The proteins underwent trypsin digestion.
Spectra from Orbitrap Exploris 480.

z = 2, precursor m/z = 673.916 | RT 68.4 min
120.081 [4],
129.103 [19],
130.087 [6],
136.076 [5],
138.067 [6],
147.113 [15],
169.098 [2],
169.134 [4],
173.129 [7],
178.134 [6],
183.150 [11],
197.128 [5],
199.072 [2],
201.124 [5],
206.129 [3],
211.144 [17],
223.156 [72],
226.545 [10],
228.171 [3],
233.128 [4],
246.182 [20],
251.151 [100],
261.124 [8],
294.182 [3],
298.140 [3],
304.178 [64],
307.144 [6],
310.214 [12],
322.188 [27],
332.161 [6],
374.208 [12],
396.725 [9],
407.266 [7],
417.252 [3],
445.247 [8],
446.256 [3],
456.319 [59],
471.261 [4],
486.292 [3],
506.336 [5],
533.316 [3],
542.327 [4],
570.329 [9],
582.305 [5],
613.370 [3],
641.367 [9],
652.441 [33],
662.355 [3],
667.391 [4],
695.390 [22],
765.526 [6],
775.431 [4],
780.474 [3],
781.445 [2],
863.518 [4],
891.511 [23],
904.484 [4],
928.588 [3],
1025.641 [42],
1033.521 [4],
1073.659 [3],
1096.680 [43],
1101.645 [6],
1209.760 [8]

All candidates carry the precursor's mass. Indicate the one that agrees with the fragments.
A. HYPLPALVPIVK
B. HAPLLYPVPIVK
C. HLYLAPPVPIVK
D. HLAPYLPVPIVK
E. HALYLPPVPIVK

Candidate D.

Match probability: 99%
Fragment annotation:
m/z 129.103: y1-H2O
m/z 130.087: y1-NH3
m/z 136.076: immonium Y
m/z 147.113: y1
m/z 169.098: int AP
m/z 169.134: int PV-CO
m/z 183.150: int LP-CO
m/z 197.128: int PV
m/z 211.144: int LP
m/z 223.156: a2
m/z 228.171: y2-H2O
m/z 233.128: int PY-CO
m/z 246.182: y2
m/z 251.151: b2
m/z 261.124: int PY
m/z 294.182: int PVP
m/z 304.178: b3-H2O
m/z 310.214: int LPV
m/z 322.188: b3
m/z 332.161: int APY
m/z 374.208: int PYL
m/z 396.725: b7++
m/z 407.266: int LPVP
m/z 445.247: int LAPY
m/z 446.256: b8++
m/z 456.319: y4
m/z 471.261: int PYLP
m/z 506.336: int PVPIV
m/z 542.327: b10-H2O++
m/z 570.329: int PYLPV
m/z 582.305: b5
m/z 652.441: y6
m/z 667.391: a6
m/z 695.390: b6
m/z 765.526: y7
m/z 863.518: a8
m/z 891.511: b8
m/z 928.588: y8
m/z 1025.641: y9
m/z 1073.659: a10
m/z 1096.680: y10
m/z 1101.645: b10
m/z 1209.760: y11
Probable second peptide in the scan: ESVEELELLC[+57.0215]K, 2+, precursor 674.84. Ions: y2 307.144, y4 533.316, y5 662.355, y7 904.484, y8 1033.521